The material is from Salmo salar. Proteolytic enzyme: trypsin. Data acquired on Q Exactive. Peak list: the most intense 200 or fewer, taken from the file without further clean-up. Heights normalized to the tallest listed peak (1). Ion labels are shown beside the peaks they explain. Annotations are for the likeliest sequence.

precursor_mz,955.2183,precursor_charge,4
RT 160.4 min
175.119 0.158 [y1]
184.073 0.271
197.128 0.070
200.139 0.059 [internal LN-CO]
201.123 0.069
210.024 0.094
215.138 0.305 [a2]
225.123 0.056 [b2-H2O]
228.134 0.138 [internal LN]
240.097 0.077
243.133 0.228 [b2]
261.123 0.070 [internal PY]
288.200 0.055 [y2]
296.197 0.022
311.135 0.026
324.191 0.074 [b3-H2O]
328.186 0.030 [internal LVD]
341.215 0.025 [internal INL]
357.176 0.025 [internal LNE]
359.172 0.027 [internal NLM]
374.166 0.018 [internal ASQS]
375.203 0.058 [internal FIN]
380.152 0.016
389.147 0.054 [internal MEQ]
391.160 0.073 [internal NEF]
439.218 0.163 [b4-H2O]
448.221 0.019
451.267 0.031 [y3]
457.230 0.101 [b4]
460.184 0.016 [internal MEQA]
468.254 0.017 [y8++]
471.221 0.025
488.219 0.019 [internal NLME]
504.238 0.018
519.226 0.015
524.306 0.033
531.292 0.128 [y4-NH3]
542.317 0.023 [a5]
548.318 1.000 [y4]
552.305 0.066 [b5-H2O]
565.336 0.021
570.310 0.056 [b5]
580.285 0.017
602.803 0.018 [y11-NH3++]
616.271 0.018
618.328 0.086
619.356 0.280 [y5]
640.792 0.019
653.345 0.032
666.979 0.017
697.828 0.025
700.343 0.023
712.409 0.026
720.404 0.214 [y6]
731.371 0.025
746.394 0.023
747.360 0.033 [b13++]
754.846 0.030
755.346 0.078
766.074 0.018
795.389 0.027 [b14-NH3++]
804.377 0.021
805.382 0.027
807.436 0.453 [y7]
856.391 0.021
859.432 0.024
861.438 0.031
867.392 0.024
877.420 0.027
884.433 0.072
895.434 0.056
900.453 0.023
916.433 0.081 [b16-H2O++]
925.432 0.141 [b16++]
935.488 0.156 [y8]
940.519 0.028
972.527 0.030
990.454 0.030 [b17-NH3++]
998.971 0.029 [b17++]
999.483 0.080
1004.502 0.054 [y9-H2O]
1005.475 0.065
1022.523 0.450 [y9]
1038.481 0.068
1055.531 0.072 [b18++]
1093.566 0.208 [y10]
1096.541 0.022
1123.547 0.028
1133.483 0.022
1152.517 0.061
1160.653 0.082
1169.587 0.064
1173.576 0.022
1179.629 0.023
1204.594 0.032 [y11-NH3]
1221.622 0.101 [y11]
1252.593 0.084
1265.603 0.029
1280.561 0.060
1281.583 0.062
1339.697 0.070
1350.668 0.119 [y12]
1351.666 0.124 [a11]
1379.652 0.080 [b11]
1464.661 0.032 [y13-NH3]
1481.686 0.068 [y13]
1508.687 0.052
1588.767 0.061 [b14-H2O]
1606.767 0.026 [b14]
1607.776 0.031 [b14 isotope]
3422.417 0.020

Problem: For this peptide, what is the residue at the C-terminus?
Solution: R, that is, arginine.

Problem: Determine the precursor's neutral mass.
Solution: In daltons, 3816.844, from (m/z − 1.00728) × 4.

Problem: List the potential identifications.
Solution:
#1 ELVDIFQSHFYGGLNEFINLMEQASQSTAPYIR (0.99)